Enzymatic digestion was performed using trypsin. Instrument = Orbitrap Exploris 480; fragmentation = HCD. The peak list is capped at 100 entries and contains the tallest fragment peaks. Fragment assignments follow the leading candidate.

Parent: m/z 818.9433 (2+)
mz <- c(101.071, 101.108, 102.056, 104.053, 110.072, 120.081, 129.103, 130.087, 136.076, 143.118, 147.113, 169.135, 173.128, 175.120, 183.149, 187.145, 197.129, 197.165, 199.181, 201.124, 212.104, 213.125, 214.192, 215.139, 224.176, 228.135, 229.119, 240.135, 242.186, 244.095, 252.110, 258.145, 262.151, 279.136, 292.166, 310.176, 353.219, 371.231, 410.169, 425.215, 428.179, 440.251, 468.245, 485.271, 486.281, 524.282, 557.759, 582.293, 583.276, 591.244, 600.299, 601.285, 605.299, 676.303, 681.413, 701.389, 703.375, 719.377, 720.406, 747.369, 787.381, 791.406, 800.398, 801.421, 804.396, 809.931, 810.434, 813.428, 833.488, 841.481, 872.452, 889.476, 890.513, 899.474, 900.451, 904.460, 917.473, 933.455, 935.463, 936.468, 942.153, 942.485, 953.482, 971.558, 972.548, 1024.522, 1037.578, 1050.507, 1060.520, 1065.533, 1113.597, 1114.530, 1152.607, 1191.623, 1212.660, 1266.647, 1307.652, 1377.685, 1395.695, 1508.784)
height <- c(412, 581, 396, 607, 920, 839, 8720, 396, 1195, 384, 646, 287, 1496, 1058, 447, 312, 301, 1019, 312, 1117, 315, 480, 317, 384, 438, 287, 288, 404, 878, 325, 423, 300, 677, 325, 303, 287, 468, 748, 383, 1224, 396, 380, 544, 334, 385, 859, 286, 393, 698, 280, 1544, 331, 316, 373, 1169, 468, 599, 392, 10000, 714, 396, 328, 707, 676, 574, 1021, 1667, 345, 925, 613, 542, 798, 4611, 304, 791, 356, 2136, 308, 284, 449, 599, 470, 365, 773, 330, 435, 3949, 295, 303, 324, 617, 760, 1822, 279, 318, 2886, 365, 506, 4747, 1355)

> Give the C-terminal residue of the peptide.
R = arginine.

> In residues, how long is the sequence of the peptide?
Residues: 14.

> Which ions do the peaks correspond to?
175.120 (y1), 262.151 (y2), 425.215 (y3), 524.282 (y4), 720.406 (y6), 833.488 (y7), 890.513 (y8), 1037.578 (y9), 1152.607 (y10), 1266.647 (y11), 1395.695 (y12), 1508.784 (y13), 242.186 (b2), 371.231 (b3), 485.271 (b4), 600.299 (b5), 747.369 (b6), 804.396 (b7), 917.473 (b8), 1113.597 (b10), 1212.660 (b11), 703.375 (y6-NH3), 1377.685 (y12-H2O), 224.176 (b2-H2O), 353.219 (b3-H2O), 468.245 (b4-NH3), 582.293 (b5-H2O), 583.276 (b5-NH3), 899.474 (b8-H2O), 900.451 (b8-NH3), 101.108 (a1), 214.192 (a2), 719.377 (a6), 889.476 (a8), 809.931 (precursor-H2O(2+)), 810.434 (precursor-NH3(2+)), 169.135 (internal PV-CO), 197.129 (internal PV), 244.095 (internal EN), 102.056 (imm. E), 120.081 (imm. F), 136.076 (imm. Y)

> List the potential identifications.
KIENDFGIPVVYSR
Estimated probability: 99%

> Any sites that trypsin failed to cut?
Uncut after K1; total 1.

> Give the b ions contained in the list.
b2, b3, b4, b5, b6, b7, b8, b10 and b11.

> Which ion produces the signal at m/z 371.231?
For m/z 371.231, the assignment is b3: the first 3 residues (KIE), charge 1+.

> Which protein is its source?
tRNA(Ile)-lysidine/2-thiocytidine synthase N-terminal domain-containing protein (MMP1353, Q6LXJ7, Methanococcus maripaludis), residues 40 to 53.